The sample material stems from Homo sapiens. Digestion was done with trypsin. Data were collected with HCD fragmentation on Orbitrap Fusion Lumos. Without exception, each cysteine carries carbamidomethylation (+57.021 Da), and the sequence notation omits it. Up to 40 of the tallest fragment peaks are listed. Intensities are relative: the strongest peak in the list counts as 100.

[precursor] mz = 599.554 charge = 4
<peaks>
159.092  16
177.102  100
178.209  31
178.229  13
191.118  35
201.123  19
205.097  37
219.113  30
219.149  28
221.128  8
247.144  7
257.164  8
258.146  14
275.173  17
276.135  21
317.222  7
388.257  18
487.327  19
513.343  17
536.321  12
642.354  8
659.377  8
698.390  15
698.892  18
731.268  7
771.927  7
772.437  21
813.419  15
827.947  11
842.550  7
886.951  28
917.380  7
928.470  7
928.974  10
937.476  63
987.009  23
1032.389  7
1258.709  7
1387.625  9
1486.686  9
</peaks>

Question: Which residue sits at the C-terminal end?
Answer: That is lysine (K).

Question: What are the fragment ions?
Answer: 275.173 [y2 +QK], 388.257 [y3 +I], 487.327 [y4 +V], 842.550 [y6 +K[+114.0429]I], 1258.709 [y10], 698.390 [y11^2+ +H], 813.419 [y13^2+ +DD], 886.951 [y14^2+ +F], 937.476 [y15^2+ +T], 987.009 [y16^2+ +V], 205.097 [b2 +GF], 276.135 [b3 +A], 257.164 [y2-H2O], 258.146 [y2-NH3], 928.470 [y15-H2O^2+], 177.102 [a2], 191.118 [internal FA-CO], 201.123 [internal VT], 219.113 [internal FA], 219.149 [internal FV-CO], 247.144 [internal FV], 698.892 [y11^2+ isotope], 928.974 [y15-H2O^2+ isotope]

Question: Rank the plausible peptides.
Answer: GFAFVTFDDHDSVDK[+114.0429]IVIQK, 0.99